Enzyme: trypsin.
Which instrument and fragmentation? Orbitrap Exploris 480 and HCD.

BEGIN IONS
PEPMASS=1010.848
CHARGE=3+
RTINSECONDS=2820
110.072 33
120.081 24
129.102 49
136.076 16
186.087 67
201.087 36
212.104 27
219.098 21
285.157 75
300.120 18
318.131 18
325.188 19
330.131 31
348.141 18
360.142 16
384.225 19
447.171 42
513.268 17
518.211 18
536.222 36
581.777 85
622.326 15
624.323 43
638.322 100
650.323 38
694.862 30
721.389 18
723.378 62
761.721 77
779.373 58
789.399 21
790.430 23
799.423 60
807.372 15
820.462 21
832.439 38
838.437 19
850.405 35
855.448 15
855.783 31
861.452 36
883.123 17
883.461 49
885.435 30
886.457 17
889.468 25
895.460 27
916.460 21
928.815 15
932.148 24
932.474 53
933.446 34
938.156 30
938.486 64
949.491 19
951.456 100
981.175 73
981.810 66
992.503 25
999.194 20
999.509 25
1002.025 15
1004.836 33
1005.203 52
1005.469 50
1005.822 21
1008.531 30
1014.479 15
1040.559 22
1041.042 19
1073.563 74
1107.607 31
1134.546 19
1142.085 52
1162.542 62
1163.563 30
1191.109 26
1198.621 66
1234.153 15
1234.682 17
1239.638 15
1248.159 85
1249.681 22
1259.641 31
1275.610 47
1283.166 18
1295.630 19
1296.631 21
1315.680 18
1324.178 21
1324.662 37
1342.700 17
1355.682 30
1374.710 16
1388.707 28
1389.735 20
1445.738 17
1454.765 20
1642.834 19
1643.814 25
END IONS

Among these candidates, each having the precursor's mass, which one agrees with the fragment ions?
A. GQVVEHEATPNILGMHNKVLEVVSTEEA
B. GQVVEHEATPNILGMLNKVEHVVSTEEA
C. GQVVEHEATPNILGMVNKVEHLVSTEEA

The answer is C, GQVVEHEATPNILGMVNKVEHLVSTEEA.

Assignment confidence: 0.99
Interpreted peaks: [(110.072, "imm. H"), (186.087, "b2"), (201.087, "y2-H2O"), (212.104, "PN internal"), (219.098, "y2"), (285.157, "b3"), (300.120, "STE-H2O internal"), (318.131, "STE internal"), (325.188, "PNI internal"), (330.131, "y3-H2O"), (348.141, "y3"), (360.142, "TEE internal"), (384.225, "b4"), (447.171, "STEE internal"), (513.268, "b5"), (518.211, "y5-H2O"), (536.222, "y5"), (581.777, "b11^2+"), (638.322, "b12^2+"), (650.323, "b6"), (694.862, "b13^2+"), (723.378, "b14^2+"), (779.373, "b7"), (838.437, "b16^2+"), (850.405, "b8"), (885.435, "y8"), (886.457, "b17-H2O^2+"), (895.460, "b17^2+"), (933.446, "b9-H2O"), (951.456, "b9"), (1004.836, "precursor-H2O^3+"), (1014.479, "y9"), (1040.559, "y19^2+"), (1073.563, "b20^2+"), (1142.085, "b21^2+"), (1162.542, "b11"), (1191.109, "y22^2+"), (1198.621, "b22^2+"), (1239.638, "b23-NH3^2+"), (1248.159, "b23^2+"), (1259.641, "y23^2+"), (1275.610, "b12"), (1283.166, "b24-NH3^2+"), (1324.178, "y24^2+"), (1355.682, "y12"), (1388.707, "b13"), (1445.738, "b14"), (1454.765, "y13"), (1642.834, "y15")]